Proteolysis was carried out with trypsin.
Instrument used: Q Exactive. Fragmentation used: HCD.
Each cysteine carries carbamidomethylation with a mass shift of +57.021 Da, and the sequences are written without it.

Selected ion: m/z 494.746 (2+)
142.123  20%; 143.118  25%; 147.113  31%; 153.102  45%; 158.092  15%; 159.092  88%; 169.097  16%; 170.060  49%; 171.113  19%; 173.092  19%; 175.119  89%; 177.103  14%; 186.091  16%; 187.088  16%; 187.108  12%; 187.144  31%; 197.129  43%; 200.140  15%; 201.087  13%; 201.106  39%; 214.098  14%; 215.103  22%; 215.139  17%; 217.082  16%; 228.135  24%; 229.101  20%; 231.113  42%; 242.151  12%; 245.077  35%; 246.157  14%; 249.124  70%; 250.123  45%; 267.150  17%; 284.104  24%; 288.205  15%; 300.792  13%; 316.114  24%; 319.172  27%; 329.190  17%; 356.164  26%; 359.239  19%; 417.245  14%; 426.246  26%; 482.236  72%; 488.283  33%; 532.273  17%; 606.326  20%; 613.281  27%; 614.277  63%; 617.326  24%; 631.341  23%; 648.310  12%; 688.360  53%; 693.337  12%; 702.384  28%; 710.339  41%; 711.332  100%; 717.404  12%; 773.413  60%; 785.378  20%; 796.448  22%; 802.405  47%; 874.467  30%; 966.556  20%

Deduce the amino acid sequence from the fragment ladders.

Precursor record: m/z 494.746 | charge 2+ | neutral mass 987.477 Da.

Take water plus a proton (19.018) as the start and read the y series from the C-terminus:
y1 175.119: +156.101 = R
y2 246.157: +71.038 = A
y3 359.239: +113.082 = L/I
y4 488.283: +129.044 = E
y5 617.326: +129.043 = E
y6 688.360: +71.034 = A
y7 802.405: +114.045 = N
How far from the last y ion to MH+? 186.08 = W

The peptide matched here is WNAEELAR; its mass is calculated as 987.477 Da. The ladders do not distinguish L from I.

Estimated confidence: very high, 99%
Ions assigned: 175.119 [y1+]; 159.092 [immonium W]; 688.360 [y6+]; 802.405 [y7+]; 488.283 [y4+]; 284.104 [b2-NH3+]; 617.326 [y5+]; 785.378 [y7-NH3+]; 359.239 [y3+]; 158.092 [y1-NH3+]; 246.157 [y2+]
Likely co-fragmented peptide: LTAAVDELR, 2+, precursor 494.28. Ions: 215.139 [b2+]; 288.205 [y2+]; 417.245 [y3+]; 532.273 [y4+]; 631.341 [y5+]; 773.413 [y7+]; 874.467 [y8+]